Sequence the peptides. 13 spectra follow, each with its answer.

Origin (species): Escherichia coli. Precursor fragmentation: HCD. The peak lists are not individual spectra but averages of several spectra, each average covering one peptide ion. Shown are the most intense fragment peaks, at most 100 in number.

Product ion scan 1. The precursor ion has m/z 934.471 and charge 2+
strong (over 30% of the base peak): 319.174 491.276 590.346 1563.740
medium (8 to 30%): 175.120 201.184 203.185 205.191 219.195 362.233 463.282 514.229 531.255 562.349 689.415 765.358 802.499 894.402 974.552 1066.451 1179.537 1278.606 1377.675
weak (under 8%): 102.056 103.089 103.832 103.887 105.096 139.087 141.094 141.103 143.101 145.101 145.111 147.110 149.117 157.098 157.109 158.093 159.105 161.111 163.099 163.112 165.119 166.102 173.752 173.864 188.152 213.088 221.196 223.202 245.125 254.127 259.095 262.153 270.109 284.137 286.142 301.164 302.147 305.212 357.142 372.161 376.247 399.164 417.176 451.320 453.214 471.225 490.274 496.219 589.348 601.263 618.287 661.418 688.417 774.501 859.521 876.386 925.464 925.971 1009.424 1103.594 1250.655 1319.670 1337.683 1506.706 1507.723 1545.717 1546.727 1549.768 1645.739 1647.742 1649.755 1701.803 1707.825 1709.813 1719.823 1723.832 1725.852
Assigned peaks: 102.056 E immonium, 157.109 y1-H2O, 158.093 y1-NH3, 175.120 y1, 213.088 int. PD, 245.125 y2-NH3, 262.153 y2, 270.109 int. PDG, 286.142 int. LGD, 301.164 y3-H2O, 302.147 y3-NH3, 305.212 whole tag, 319.174 y3, 357.142 int. SPDG, 362.233 b1, 417.176 y4-NH3, 463.282 a2, 491.276 b2, 496.219 y9-H2O++, 514.229 y5-NH3, 531.255 y5, 562.349 a3, 590.346 b3, 601.263 y6-NH3, 618.287 y6, 661.418 a4, 689.415 b4, 765.358 y7, 774.501 a5, 802.499 b5, 859.521 b6, 876.386 y8-H2O, 894.402 y8, 925.464 prec-H2O++, 925.971 prec-NH3++, 974.552 b7, 1009.424 y9, 1066.451 y10, 1103.594 b8, 1179.537 y11, 1250.655 b9, 1278.606 y12, 1319.670 b10-H2O, 1337.683 b10, 1377.675 y13, 1506.706 y14, 1507.723 y14 13C, 1549.768 b12
Rank 1: (+304.21)-GEVVLGDEFSPDGSR (high)
Formula: C73[13C]7H126N21[15N]O29

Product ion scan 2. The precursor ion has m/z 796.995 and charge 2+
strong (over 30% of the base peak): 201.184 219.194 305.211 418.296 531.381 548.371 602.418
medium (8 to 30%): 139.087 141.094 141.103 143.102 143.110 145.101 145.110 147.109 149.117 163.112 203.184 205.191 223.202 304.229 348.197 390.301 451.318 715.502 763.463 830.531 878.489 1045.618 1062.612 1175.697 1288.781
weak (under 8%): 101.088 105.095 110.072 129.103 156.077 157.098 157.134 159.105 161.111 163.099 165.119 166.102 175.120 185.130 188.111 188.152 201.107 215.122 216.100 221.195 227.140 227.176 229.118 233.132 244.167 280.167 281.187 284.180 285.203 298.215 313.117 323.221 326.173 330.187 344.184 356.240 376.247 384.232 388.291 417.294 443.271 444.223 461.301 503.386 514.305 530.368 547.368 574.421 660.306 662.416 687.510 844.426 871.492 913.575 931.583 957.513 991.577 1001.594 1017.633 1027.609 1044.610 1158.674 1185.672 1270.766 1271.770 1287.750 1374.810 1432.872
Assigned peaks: 157.134 int. IA-CO, 185.130 int. IA, 216.100 int. TN, 229.118 int. ID, 298.215 int. IAI, 305.211 whole tag, 390.301 a1, 418.296 b1, 451.318 y1, 503.386 a2, 530.368 y2-H2O, 531.381 b2, 548.371 y2, 574.421 a3, 602.418 b3, 662.416 y3, 687.510 a4, 715.502 b4, 763.463 y4, 830.531 b5, 878.489 y5, 913.575 b6-H2O, 931.583 b6, 991.577 y6, 1017.633 a7, 1027.609 b7-H2O, 1044.610 y7-H2O, 1045.618 b7, 1062.612 y7, 1158.674 y8-NH3, 1175.697 y8
Rank 1: (+304.21)-IIAIDTNPK(+304.21) (high)
Formula: C58[13C]14H125N17[15N]2O20

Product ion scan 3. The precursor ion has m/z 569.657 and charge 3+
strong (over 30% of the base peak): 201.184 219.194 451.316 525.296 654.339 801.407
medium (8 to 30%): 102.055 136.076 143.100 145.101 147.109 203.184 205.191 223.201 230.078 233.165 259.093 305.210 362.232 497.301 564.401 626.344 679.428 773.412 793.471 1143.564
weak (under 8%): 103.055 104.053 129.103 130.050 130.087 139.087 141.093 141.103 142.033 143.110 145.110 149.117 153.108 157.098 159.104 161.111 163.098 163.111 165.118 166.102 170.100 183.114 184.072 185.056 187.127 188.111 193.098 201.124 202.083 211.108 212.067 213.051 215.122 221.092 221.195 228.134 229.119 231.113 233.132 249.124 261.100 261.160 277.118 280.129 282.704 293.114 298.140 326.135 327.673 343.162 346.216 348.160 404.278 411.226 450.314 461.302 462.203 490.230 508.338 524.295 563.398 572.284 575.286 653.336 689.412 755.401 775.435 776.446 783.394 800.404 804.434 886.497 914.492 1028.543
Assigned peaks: 102.055 E immonium, 136.076 Y immonium, 201.124 int. DI-CO, 202.083 int. ND-CO, 228.134 int. IN, 229.119 int. DI, 230.078 int. ND, 233.165 int. FI-CO, 249.124 int. EF-CO, 261.160 int. FI, 277.118 int. EF, 282.704 y2++, 293.114 int. YE, 305.210 whole tag, 343.162 int. IND, 362.232 b1, 451.316 y1, 490.230 int. FIND, 497.301 a2, 525.296 b2, 564.401 y2, 626.344 a3, 654.339 b3, 679.428 y3, 773.412 a4, 776.446 y4-NH3, 783.394 b4-H2O, 793.471 y4, 801.407 b4, 886.497 a5, 914.492 b5, 1028.543 b6, 1143.564 b7
Rank 1: (+304.21)-GYEFINDIK(+304.21) (high)
Formula: C65[13C]14H123N17[15N]2O22

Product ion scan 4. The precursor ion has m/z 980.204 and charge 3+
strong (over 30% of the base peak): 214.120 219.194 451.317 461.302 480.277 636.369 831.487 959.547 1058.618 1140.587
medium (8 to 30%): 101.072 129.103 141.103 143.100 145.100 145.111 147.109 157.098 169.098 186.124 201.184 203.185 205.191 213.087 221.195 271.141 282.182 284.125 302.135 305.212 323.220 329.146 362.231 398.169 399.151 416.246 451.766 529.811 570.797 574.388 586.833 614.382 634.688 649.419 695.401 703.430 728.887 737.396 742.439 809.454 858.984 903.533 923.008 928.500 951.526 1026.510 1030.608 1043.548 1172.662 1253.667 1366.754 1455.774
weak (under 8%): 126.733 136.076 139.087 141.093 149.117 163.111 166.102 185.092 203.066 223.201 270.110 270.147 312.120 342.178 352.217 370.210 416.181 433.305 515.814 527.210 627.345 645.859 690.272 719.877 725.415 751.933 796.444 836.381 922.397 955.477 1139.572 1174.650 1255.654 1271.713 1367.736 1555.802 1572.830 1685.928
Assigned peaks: 101.072 Q immonium, 129.103 int. GV-CO, 136.076 Y immonium, 157.098 int. GV, 185.092 int. PD-CO, 186.124 int. VN-CO, 203.066 int. DS, 213.087 int. PD, 214.120 int. VN, 270.110 int. PDG, 271.141 int. GVN, 284.125 int. VDS-H2O, 302.135 int. VDS, 305.212 whole tag, 329.146 int. EQA, 342.178 int. AGVN, 362.231 b1, 370.210 int. GVNV, 399.151 int. PDGE, 416.181 int. NVDS, 433.305 a2, 451.317 y1, 461.302 b2, 527.210 int. PDGEQ, 570.797 y7++, 574.388 b3, 614.382 y2, 627.345 y8++, 690.272 int. PDGEQY, 703.430 b4, 725.415 y3-NH3, 742.439 y3, 831.487 b5, 928.500 y5, 959.547 b7, 1026.510 y6-NH3, 1030.608 a8, 1043.548 y6, 1058.618 b8, 1140.587 y7, 1172.662 b9, 1253.667 y8, 1271.713 b10, 1366.754 y9, 1367.736 y9 13C, 1455.774 b12-H2O, 1555.802 b13-NH3, 1572.830 b13, 1685.928 b14
Rank 1: (+304.21)-GVLEQAGVNVDSVILPDGEQYK(+304.21) (high)
Formula: C116[13C]14H212N32[15N]2O42

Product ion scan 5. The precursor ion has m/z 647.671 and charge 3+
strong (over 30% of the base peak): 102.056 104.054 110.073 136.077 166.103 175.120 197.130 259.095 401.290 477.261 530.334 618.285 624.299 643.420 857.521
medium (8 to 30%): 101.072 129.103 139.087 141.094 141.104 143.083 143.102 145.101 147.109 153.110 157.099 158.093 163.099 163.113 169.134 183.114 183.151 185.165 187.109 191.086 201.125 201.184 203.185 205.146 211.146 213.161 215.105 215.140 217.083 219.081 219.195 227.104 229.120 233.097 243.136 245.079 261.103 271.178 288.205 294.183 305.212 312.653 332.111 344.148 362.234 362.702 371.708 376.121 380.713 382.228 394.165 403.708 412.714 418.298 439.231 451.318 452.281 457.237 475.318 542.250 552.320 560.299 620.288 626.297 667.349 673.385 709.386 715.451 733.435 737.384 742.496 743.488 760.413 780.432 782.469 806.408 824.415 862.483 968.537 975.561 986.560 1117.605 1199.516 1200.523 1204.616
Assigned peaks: 102.056 E immonium, 104.054 M immonium, 158.093 y1-NH3, 175.120 y1, 271.178 y2-NH3, 288.205 y2, 305.212 whole tag, 344.148 int. EDV, 362.234 b1, 376.121 int. MED, 401.290 y3, 457.237 int. EDVL, 477.261 b2, 530.334 y4, 560.299 b3-CH4SO, 624.299 b3, 643.420 y5, 673.385 b4-CH4SO, 709.386 a4, 737.384 b4, 742.496 y6, 743.488 y6 13C, 760.413 b5-CH4SO, 806.408 b5-H2O, 824.415 b5, 857.521 y7, 968.537 y8-H2O, 986.560 y8, 1117.605 y9, 1199.516 b8, 1200.523 b8 13C, 1204.616 y10
Rank 1: (+304.21)-GDM(+15.99)LSMEDVLEILR (high)
Formula: C75[13C]7H141N20[15N]O28S2

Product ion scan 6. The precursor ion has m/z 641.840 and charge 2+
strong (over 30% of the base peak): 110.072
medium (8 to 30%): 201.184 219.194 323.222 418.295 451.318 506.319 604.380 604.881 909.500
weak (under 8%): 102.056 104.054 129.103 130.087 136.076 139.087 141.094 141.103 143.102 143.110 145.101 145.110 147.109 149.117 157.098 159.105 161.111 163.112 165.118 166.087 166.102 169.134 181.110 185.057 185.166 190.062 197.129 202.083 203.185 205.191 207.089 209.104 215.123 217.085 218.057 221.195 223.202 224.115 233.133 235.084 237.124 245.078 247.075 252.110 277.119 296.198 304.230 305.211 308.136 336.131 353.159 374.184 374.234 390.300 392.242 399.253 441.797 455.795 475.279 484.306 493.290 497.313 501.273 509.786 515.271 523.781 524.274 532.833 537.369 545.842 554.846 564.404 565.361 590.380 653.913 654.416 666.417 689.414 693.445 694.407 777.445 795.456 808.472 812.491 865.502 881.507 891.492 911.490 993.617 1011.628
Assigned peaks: 102.056 E immonium, 110.072 H immonium, 166.087 y1, 237.124 y2, 305.211 whole tag, 353.159 int. TNH, 374.184 y3, 390.300 a1, 418.295 b1, 515.271 b6-NH3++, 523.781 b6++, 524.274 b6++ 13C, 537.369 a2, 565.361 b2, 666.417 a3, 694.407 b3, 777.445 b4-H2O, 795.456 b4, 881.507 a5, 891.492 b5-H2O, 909.500 b5
Rank 1: (+304.21)-IFETNHAF (high)
Formula: C53[13C]7H87N14[15N]O16

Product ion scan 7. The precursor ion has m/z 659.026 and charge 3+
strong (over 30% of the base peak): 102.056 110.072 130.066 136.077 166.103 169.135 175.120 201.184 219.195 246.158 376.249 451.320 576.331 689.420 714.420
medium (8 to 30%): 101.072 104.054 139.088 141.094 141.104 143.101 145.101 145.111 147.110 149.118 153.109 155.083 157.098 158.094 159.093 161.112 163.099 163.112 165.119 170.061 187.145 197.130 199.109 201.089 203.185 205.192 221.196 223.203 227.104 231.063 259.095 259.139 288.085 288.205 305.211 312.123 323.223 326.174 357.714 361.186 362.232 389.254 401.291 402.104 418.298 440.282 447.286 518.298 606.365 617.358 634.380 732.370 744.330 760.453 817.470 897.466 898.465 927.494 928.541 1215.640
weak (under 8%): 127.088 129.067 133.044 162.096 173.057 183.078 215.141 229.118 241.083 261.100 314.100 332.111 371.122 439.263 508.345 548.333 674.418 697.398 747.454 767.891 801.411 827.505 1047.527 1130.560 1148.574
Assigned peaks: 102.056 E immonium, 158.094 y1-NH3, 175.120 y1, 259.139 y2-NH3, 288.085 int. GN(+0.98)D, 305.211 whole tag, 314.100 int. N(+0.98)DT-H2O, 326.174 int. PVE, 332.111 int. N(+0.98)DT, 357.714 y6++, 376.249 b1, 389.254 y3, 439.263 int. IPVE, 447.286 b2, 518.298 y4, 548.333 a3, 576.331 b3, 617.358 y5, 689.420 b4, 697.398 y6-NH3, 714.420 y6, 760.453 b5, 817.470 b6, 827.505 y7, 928.541 y8, 1047.527 b8, 1130.560 b9-H2O, 1148.574 b9, 1215.640 y11
Rank 1: (+304.21)-AAELAGN(+0.98)DTIPVEITR (high)
Formula: C78[13C]7H143N22[15N]O30

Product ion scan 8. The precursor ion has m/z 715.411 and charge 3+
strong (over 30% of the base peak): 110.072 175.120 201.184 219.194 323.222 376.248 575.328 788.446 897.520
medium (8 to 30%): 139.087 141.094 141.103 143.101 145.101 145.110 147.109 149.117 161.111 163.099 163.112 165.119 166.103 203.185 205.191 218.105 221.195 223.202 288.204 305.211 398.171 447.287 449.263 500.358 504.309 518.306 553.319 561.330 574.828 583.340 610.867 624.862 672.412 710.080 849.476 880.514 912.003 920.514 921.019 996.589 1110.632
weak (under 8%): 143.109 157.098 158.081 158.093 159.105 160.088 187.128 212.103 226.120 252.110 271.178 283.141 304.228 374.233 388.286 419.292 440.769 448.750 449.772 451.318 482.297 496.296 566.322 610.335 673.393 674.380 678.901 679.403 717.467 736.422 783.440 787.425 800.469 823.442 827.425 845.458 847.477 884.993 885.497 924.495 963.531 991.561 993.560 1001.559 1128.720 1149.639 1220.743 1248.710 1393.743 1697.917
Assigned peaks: 110.072 H immonium, 158.093 y1-NH3, 175.120 y1, 305.211 whole tag, 376.248 b1, 419.292 a2, 447.287 b2, 610.867 y8++, 673.393 b4, 674.380 y6-NH3, 678.901 b8++, 679.403 y9++, 736.422 y11++, 787.425 b6, 788.446 y7, 849.476 y13++, 884.993 y14++, 885.497 y14++ 13C, 924.495 b7, 1220.743 y8, 1697.917 y13
Rank 1: (+304.21)-AAPEGGHK(+304.21)PNALFAR (high)
Formula: C82[13C]14H154N28[15N]2O25

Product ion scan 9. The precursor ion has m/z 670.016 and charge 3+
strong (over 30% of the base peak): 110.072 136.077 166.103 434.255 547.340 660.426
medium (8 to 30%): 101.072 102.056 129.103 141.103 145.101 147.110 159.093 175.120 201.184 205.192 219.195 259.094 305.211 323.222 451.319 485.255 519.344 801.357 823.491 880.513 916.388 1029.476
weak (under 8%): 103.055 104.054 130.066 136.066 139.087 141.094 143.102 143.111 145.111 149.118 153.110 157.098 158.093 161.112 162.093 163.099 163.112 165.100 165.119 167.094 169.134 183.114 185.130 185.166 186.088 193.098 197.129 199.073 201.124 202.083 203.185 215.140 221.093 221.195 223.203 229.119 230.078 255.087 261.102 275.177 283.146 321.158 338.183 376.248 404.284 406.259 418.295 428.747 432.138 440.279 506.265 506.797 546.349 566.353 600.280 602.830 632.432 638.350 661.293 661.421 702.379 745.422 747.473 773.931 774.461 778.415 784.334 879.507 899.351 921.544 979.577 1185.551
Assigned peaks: 102.056 E immonium, 129.103 int. GV-CO, 136.077 Y immonium, 157.098 int. GV, 158.093 y1-NH3, 175.120 y1, 193.098 int. YG-CO, 201.124 int. ID-CO, 202.083 int. NS, 221.093 int. YG, 229.119 int. ID, 230.078 int. DN, 305.211 whole tag, 321.158 y2-NH3, 338.183 y2, 406.259 a1, 432.138 int. DNSD, 434.255 b1, 485.255 y3, 519.344 a2, 547.340 b2, 600.280 y4, 632.432 a3, 660.426 b3, 661.421 b3 13C, 784.334 y6-NH3, 801.357 y6, 823.491 b4, 880.513 b5, 899.351 y7-NH3, 916.388 y7, 979.577 b6, 1029.476 y8, 1185.551 y10
Rank 1: (+304.21)-ELLYGVIDNSDFYR (high)
Formula: C85[13C]7H138N21[15N]O28

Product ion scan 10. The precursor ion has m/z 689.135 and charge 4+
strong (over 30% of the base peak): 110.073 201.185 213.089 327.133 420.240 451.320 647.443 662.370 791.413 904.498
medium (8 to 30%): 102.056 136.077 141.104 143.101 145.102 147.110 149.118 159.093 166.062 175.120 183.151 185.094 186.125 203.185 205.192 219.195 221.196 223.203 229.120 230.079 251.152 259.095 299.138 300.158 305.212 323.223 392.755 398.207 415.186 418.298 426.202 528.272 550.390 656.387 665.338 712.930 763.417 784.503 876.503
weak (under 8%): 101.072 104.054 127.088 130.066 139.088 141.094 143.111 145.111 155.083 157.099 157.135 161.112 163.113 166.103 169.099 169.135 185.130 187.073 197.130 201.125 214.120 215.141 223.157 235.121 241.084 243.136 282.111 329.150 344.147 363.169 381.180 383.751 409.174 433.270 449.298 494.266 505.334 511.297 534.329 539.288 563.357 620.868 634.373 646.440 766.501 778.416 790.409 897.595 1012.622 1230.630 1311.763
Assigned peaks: 102.056 E immonium, 110.073 H immonium, 157.135 int. IA-CO, 169.135 int. PV-CO, 185.094 int. PD-CO, 185.130 int. IA, 186.125 int. NV-CO, 187.073 int. AD, 197.130 int. PV, 201.125 int. DL-CO, 213.089 int. PD, 214.120 int. NV, 215.141 int. LE-CO, 223.157 int. IH-CO, 229.120 int. DL, 230.079 int. DN, 235.121 int. HP, 241.084 int. EE-H2O, 243.136 int. LE, 251.152 int. IH, 259.095 int. EE, 300.158 int. IAD, 305.212 whole tag, 327.133 int. PDN, 329.150 int. DNV, 344.147 int. DLD, 392.755 y4++, 415.186 int. ADLD, 420.240 b1, 426.202 int. PDNV, 449.298 y5++, 451.320 y1, 505.334 a2, 539.288 int. PDNVI, 550.390 y2, 563.357 y7++, 620.868 y8++, 634.373 a3, 647.443 y3, 656.387 y9++, 662.370 b3, 712.930 y10++, 763.417 a4, 766.501 y4-H2O, 784.503 y4, 791.413 b4, 876.503 a5, 897.595 y5, 904.498 b5, 1012.622 y6, 1230.630 b8, 1311.763 y9
Rank 1: (+304.21)-DLEEIPDNVIADLDIHPVK(+304.21) (high)
Formula: C109[13C]14H201N29[15N]2O39

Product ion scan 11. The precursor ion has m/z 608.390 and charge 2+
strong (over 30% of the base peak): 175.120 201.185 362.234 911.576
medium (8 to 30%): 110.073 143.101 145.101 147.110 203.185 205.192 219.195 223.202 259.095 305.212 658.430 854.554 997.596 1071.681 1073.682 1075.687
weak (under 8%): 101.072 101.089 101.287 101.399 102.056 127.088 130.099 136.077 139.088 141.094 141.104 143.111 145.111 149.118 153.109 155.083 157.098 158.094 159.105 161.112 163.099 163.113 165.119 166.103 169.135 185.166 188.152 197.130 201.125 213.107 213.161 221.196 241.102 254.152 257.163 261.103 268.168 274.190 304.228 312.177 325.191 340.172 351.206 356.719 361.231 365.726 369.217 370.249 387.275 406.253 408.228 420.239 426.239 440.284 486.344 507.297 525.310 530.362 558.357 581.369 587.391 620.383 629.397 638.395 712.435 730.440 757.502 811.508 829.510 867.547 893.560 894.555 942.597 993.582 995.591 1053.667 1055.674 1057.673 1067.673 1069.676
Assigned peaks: 158.094 y1-NH3, 175.120 y1, 257.163 y2-NH3, 268.168 int. PVA, 274.190 y2, 305.212 whole tag, 362.234 b1, 369.217 int. PVAT, 370.249 y3-NH3, 387.275 y3, 486.344 y4, 530.362 a3, 558.357 b3, 581.369 int. PVATVL, 587.391 y5, 629.397 b4, 658.430 y6, 712.435 b5-H2O, 730.440 b5, 757.502 y7, 811.508 b6-H2O, 829.510 b6, 854.554 y8, 942.597 b7
Rank 1: (+304.21)-GPVATVLVR (high)
Formula: C48[13C]7H98N15[15N]O14

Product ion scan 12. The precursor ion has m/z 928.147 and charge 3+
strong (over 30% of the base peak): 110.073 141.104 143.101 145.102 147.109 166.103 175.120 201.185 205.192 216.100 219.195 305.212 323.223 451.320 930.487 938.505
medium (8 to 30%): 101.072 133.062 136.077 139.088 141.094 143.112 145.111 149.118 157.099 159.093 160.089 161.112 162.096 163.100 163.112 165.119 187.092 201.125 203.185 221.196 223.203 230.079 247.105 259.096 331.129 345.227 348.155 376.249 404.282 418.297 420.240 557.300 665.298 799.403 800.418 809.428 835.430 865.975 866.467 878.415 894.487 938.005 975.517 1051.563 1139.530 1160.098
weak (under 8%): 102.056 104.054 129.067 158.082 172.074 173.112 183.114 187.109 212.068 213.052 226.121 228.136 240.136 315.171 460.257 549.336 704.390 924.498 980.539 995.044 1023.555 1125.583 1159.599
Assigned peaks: 102.056 E immonium, 133.062 y1, 230.079 y2-NH3, 247.105 y2, 305.212 whole tag, 331.129 y3-NH3, 348.155 y3, 376.249 b1, 800.418 b15-H2O++, 809.428 b15++, 865.975 b16++, 894.487 b17++, 938.005 b18++, 938.505 b18++ 13C, 1051.563 b21++, 1159.599 b23-H2O++, 1160.098 b23-NH3++
Rank 1: (+304.21)-AGSATVRPTEGAGGTLGSLGGFSVTNN (fairly high)
Formula: C110[13C]7H192N35[15N]O42

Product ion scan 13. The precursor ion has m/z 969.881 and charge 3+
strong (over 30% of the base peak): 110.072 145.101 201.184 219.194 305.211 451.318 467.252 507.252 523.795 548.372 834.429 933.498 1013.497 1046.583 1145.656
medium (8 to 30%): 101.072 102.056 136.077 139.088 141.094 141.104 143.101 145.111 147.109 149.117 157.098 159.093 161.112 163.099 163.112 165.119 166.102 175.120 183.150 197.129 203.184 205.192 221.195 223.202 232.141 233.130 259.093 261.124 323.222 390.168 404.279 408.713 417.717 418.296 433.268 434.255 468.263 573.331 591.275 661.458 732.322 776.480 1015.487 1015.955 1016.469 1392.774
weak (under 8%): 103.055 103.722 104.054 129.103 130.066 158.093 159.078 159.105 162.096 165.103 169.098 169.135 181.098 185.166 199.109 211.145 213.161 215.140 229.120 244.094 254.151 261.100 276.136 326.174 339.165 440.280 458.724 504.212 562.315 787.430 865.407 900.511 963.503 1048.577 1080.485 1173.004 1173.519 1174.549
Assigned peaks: 101.072 Q immonium, 102.056 E immonium, 136.077 Y immonium, 254.151 int. GVP, 305.211 whole tag, 326.174 int. DLP, 390.168 int. PYE, 434.255 b1, 451.318 y1, 504.212 int. PYEN, 548.372 y2, 661.458 y3, 732.322 int. PYENLD, 776.480 y4, 834.429 b6, 933.498 b7, 1046.583 b8, 1145.656 b9, 1392.774 y9
Rank 1: (+304.21)-EGGGTQVLVLTGVPYENLDLPK(+304.21) (fairly high)
Formula: C117[13C]14H215N31[15N]2O40